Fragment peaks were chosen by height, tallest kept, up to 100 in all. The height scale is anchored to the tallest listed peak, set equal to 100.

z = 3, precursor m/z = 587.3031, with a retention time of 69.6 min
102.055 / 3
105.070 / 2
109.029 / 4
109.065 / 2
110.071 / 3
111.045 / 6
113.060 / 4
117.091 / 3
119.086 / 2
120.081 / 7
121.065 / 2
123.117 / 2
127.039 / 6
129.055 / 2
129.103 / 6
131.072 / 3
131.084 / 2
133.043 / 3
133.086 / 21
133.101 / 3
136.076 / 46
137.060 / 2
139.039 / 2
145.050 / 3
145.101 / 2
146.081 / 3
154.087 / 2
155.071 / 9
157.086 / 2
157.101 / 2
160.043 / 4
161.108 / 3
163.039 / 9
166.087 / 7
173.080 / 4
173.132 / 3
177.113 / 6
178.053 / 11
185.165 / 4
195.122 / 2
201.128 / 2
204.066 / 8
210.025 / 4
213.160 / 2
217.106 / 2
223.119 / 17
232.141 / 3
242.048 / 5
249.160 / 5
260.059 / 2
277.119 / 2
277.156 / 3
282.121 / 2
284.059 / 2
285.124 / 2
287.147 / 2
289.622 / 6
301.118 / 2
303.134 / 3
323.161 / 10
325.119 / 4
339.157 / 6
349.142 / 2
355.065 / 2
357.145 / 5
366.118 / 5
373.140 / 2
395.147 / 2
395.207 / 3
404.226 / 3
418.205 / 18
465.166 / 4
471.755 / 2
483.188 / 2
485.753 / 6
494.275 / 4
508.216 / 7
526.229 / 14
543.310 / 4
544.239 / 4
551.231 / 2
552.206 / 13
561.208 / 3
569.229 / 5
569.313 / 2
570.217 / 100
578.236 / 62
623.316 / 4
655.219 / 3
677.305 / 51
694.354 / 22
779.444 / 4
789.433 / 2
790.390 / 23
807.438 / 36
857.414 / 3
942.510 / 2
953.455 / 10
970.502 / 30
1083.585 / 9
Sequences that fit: {"GSHLVEALYLVC[+57.0215]GERG": "90%"}
PTMs: carbamidomethylation on C12; Chemical formula: C76H122N22O24S; Calculated monoisotopic mass: 1758.8723 Da; Precursor mass error: +8.6 ppm; Intensity explained: 48%; Bonds covered: 11 of 15; Order taken from the database: G1-H3, G13-E14, R15-G16
Annotated peaks: 578.236 y5; 677.305 y6; 136.076 Imm-Y; 807.438 b8; 970.502 b9; 790.390 y7; 694.354 b7; 418.205 y4; 953.455 y8; 1083.585 b10; 289.622 y5^2; 339.157 y6^2; 485.753 b9^2; 249.160 internal LY-CO; 623.316 b6; 494.275 b5; 185.165 internal LV-CO; 779.444 a8; 232.141 y2; 277.156 internal LY; 133.043 Imm-C(cam); 561.208 y5-NH3; 395.207 b4; 110.071 Imm-H; 404.226 b8^2; 102.055 Imm-E; 282.121 b3; 942.510 a9; 789.433 b8-H2O; 213.160 internal LV

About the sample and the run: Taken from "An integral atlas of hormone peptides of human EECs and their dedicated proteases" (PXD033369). The sample under study is from Homo sapiens. Experimental condition: genotype: CPE knockout. No protease digestion was performed before the peptides were measured. These spectra were measured on Orbitrap Exploris 480.